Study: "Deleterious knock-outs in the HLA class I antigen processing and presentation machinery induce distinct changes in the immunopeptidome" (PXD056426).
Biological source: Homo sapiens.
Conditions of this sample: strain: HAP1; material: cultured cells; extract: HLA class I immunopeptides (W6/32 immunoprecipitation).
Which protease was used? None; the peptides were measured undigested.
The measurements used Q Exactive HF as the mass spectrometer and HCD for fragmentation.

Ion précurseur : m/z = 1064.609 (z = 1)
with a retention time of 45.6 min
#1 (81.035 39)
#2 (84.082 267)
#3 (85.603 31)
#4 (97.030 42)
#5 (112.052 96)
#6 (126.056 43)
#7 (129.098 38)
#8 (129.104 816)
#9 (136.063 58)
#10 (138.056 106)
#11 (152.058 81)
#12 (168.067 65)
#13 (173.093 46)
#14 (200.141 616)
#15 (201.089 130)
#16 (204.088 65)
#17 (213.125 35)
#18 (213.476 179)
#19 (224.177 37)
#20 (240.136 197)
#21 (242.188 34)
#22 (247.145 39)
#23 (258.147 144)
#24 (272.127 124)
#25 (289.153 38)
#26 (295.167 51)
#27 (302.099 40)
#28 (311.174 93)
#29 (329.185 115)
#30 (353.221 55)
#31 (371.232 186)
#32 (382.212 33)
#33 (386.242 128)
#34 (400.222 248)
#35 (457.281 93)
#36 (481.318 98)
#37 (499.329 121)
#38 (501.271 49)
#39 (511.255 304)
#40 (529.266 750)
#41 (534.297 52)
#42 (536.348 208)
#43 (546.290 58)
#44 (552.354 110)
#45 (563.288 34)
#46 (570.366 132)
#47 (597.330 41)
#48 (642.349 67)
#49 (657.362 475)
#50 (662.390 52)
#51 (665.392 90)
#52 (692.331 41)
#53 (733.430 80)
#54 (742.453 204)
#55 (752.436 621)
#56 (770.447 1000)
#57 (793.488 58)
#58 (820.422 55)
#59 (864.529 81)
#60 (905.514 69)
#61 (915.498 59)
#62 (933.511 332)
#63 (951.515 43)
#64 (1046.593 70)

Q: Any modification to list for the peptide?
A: Nope.

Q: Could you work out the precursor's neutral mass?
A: By the relation M = (m/z − 1.00728) × 1, M is 1063.602 Da.

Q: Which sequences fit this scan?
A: {"AEAKEKIYL": "99%"}

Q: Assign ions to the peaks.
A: 84.08 = Imm-K-NH3; 173.09 = a2; 200.14 = AK internal; 201.09 = b2; 240.14 = KE-H2O internal; 242.19 = KI internal; 258.15 = KE internal; 272.13 = b3; 295.17 = y2; 311.17 = EAK-H2O internal; 329.19 = EAK internal; 353.22 = EKI-H2O internal; 371.23 = EKI internal; 382.21 = b4-H2O; 386.24 = KEK internal; 400.22 = b4; 457.28 = AKEK internal; 499.33 = KEKI internal; 501.27 = a5; 511.26 = b5-H2O; 529.27 = b5; 534.30 = EKIY internal; 536.35 = y4; 657.36 = b6; 665.39 = y5; 742.45 = a7; 752.44 = b7-H2O; 770.45 = b7; 793.49 = y6; 864.53 = y7; 905.51 = a8; 915.50 = b8-H2O; 933.51 = b8; 1046.59 = p-H2O

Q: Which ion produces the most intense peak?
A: The annotation at m/z 770.447 is b7, which stands for the first 7 residues (AEAKEKI), charge 1+.